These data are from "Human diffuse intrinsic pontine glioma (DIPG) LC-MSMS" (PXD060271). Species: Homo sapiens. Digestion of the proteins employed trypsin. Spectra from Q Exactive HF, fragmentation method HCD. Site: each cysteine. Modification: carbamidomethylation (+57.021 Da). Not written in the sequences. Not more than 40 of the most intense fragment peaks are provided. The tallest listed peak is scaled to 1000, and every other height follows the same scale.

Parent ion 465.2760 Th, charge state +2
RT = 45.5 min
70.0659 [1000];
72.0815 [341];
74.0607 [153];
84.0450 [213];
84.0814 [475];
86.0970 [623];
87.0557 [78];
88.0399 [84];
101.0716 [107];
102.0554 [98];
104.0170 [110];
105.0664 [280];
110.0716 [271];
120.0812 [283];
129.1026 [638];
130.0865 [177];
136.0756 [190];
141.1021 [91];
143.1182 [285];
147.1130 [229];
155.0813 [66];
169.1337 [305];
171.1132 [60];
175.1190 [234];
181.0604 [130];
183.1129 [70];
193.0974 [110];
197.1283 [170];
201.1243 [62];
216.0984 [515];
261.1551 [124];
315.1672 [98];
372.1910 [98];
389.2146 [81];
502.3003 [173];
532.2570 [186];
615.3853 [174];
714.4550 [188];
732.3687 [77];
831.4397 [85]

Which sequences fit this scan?
  SQVLLQNK - almost certain, 99%

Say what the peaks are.
147.11,y1
261.16,y2
389.21,y3
502.30,y4
615.39,y5
714.46,y6
216.10,b2
315.17,b3
129.10,y1-H2O
130.09,y1-NH3
372.19,y3-NH3
72.08,imm. V
84.05,imm. Q-NH3
84.08,imm. K-NH3
86.10,imm. L/I
87.06,imm. N
101.07,imm. Q

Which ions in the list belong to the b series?
b2 and b3.

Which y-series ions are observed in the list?
y1, y2, y3, y4, y5 and y6.

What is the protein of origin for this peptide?
PMS1 protein homolog 1 (PMS1, P54277), residues 315 to 322.

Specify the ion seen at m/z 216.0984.
The identity of the m/z 216.0984 peak is b2: the first 2 residues (SQ), charge 1+.